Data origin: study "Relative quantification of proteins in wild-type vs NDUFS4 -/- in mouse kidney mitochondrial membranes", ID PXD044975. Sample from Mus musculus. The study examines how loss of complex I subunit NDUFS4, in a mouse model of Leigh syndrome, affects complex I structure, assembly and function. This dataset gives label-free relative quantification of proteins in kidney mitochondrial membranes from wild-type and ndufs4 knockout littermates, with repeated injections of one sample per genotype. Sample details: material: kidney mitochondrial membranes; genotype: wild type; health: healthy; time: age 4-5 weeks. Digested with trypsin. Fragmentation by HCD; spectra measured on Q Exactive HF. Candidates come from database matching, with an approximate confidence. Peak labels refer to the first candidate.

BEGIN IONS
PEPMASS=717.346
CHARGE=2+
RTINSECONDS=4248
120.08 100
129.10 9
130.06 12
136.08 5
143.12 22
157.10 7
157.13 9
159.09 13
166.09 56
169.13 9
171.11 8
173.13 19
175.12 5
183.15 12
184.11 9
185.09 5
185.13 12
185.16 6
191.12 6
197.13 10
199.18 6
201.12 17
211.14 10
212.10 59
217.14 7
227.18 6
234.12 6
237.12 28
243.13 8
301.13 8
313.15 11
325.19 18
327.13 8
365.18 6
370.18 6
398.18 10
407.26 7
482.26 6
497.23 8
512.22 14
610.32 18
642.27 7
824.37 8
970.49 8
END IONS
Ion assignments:
y1: 166.09
y2: 313.15
y6: 824.37
b2: 171.11
b5: 497.23
b6: 610.32
b4-18: 365.18
a2: 143.12
int PNL: 325.19
int DPN: 327.13
int PNW: 398.18
int PNWN: 512.22
Imm-F: 120.08
Imm-W: 159.09
Best candidate: GIDPNLPNWNFF
Certainty: favoured, 75%
Could also be: none of these (outside chance, 25%)
Observed mass: 1432.677 Da